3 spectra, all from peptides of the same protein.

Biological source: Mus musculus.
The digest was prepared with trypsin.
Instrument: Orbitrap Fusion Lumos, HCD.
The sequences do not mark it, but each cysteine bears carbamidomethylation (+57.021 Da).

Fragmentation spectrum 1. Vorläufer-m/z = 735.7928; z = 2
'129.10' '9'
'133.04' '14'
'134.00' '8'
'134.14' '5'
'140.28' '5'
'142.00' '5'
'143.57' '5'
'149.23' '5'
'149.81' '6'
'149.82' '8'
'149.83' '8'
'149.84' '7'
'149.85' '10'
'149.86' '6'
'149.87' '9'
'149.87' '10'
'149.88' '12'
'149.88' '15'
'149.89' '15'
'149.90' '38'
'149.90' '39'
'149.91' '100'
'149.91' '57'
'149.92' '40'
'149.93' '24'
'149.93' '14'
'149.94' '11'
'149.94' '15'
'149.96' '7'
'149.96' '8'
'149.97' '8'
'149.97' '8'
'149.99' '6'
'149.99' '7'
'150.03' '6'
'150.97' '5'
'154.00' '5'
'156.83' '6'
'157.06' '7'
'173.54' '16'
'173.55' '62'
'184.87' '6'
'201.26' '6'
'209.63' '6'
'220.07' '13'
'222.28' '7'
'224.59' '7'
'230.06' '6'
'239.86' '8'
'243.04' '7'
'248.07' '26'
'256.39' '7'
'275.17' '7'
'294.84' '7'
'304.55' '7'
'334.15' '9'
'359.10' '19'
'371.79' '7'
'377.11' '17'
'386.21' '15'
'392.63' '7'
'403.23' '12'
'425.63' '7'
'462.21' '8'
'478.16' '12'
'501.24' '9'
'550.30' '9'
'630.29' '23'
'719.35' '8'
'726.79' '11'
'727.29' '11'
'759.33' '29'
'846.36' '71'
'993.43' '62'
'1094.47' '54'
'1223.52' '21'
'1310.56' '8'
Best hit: CSETFSEEDNPR
Confidence in the match: almost certain
Alternative assignments: none
Peak annotations: [(386.21, "y3"), (501.24, "y4"), (630.29, "y5"), (759.33, "y6"), (846.36, "y7"), (993.43, "y8"), (1094.47, "y9"), (1223.52, "y10"), (1310.56, "y11"), (248.07, "b2"), (377.11, "b3"), (478.16, "b4"), (230.06, "b2-H2O"), (359.10, "b3-H2O"), (133.04, "a1"), (220.07, "a2"), (726.79, "precursor-H2O++"), (727.29, "precursor-NH3++")]

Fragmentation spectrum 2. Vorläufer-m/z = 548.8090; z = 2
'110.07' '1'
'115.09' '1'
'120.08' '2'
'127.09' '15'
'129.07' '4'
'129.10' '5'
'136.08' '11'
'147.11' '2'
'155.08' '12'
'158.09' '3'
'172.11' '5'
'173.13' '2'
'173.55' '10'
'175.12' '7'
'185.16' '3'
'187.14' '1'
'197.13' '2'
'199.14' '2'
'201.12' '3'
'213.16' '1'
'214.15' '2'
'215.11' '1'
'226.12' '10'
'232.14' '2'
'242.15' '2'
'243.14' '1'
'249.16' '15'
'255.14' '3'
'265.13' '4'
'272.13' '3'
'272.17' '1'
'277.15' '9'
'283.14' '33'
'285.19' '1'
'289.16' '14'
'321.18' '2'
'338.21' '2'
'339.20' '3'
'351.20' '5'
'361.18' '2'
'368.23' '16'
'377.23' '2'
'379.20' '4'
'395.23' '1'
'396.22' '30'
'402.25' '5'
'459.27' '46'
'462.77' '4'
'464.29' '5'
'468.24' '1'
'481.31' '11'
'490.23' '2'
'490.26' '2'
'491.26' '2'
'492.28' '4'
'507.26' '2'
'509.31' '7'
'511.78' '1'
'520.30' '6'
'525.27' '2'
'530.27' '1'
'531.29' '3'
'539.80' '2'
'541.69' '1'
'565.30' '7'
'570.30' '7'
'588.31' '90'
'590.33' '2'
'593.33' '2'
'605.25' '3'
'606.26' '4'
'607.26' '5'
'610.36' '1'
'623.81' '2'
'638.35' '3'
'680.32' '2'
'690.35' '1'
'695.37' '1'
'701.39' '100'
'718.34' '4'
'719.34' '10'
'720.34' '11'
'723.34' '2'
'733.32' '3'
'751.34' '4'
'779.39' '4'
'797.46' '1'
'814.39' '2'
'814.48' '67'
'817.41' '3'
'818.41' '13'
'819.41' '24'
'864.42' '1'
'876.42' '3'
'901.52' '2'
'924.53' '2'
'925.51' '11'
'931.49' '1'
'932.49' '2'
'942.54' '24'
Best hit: GPQLIEGIGGR
Confidence in the match: almost certain
Alternative assignments: none
Peak annotations: [(175.12, "y1"), (232.14, "y2"), (289.16, "y3"), (402.25, "y4"), (459.27, "y5"), (588.31, "y6"), (701.39, "y7"), (351.20, "y7++"), (814.48, "y8"), (942.54, "y9"), (520.30, "y10++"), (155.08, "b2"), (283.14, "b3"), (396.22, "b4"), (509.31, "b5"), (638.35, "b6"), (695.37, "b7"), (158.09, "y1-NH3"), (215.11, "y2-NH3"), (272.13, "y3-NH3"), (570.30, "y6-H2O"), (797.46, "y8-NH3"), (924.53, "y9-H2O"), (925.51, "y9-NH3"), (462.77, "y9-H2O++"), (511.78, "y10-NH3++"), (265.13, "b3-H2O"), (379.20, "b4-NH3"), (492.28, "b5-NH3"), (127.09, "a2"), (255.14, "a3"), (368.23, "a4"), (481.31, "a5"), (610.36, "a6"), (539.80, "precursor-H2O++"), (214.15, "int. QL-CO"), (226.12, "int. PQ"), (242.15, "int. QL"), (339.20, "int. PQL")]

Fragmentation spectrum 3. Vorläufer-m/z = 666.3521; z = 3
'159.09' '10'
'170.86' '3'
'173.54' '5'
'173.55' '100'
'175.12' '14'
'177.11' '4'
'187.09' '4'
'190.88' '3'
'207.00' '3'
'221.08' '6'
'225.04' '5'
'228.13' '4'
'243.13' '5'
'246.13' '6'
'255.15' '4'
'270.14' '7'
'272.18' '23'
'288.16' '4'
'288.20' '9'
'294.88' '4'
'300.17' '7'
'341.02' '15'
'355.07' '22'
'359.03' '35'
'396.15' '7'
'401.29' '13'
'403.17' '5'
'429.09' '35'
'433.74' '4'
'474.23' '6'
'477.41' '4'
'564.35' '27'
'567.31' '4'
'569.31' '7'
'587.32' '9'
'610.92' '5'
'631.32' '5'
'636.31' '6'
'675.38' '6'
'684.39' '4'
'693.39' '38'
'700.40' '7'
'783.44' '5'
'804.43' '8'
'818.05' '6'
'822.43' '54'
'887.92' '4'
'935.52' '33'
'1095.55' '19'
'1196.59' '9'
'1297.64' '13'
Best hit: WISSLITTCLEEYLLR
Confidence in the match: almost certain
Alternative assignments: none
Peak annotations: [(175.12, "y1"), (288.20, "y2"), (401.29, "y3"), (564.35, "y4"), (693.39, "y5"), (822.43, "y6"), (935.52, "y7"), (1095.55, "y8"), (1196.59, "y9"), (1297.64, "y10"), (300.17, "b2"), (474.23, "b4"), (587.32, "b5"), (700.40, "b6"), (675.38, "y5-H2O"), (804.43, "y6-H2O"), (569.31, "b5-H2O"), (783.44, "b7-H2O"), (272.18, "a2"), (243.13, "int. LE"), (270.14, "int. ISS-H2O"), (288.16, "int. ISS"), (403.17, "int. CLE"), (159.09, "Imm-W")]

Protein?
E3 ISG15--protein ligase Herc6 (Herc6, F2Z461).

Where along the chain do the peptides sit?
GPQLIEGIGGR (277-287), WISSLITTCLEEYLLR (452-467), CSETFSEEDNPR (955-966).

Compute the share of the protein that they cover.
The coverage comes to 39 of 1003 residues, or 4%.